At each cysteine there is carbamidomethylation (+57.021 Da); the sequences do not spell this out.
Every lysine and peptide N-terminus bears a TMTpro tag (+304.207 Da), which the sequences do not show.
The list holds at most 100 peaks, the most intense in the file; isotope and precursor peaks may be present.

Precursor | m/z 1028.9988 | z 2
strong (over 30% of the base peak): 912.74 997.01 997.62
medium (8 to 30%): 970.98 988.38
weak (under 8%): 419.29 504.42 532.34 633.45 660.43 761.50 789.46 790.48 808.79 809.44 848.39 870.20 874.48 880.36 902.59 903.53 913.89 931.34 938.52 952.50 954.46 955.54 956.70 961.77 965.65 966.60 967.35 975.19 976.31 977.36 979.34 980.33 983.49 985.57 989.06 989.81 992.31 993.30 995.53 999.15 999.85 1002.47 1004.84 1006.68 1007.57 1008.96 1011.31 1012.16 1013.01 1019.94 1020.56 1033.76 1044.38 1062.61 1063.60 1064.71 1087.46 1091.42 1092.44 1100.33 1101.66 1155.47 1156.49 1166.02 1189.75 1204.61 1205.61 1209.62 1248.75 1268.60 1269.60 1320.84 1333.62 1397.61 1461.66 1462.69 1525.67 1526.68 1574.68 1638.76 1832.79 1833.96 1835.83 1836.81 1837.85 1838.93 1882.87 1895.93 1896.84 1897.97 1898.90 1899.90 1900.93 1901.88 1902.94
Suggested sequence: NIQEICM(ox)SQTGWNR (good)
Calculated mass: 2055.9791 Da
Explained intensity: 8%
Backbone bonds with an ion: 4 of 13
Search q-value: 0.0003
Protein match: Glucose-6-phosphate 1-dehydrogenase (G6pdx, P05370)
Location: 153-166
Precursor neutral mass: 2055.983 Da
Residues whose order the peaks leave open: I2-Q3, C6-R14
Labelled peaks: y9 (1155.47), y10 +I (1268.60), b1 +N (419.29), b3 +IQ (660.43), b4 +E (789.46), b5 +I (902.59), parent-H2O²⁺ (1019.94), b4 isotope (790.48), b5 isotope (903.53), y9 isotope (1156.49), y10 isotope (1269.60)

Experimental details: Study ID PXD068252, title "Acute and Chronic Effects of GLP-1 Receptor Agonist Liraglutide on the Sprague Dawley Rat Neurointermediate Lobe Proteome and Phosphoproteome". Sample source (organism): Rattus norvegicus. Sample conditions: material: neurointermediate lobe of pituitary; strain: Sprague Dawley; fraction: 12. Enzyme used for proteolysis: trypsin. MS instrument: Orbitrap Fusion Lumos | fragmentation: CID. Fragments were measured at unit resolution, so match them within 0.5 m/z.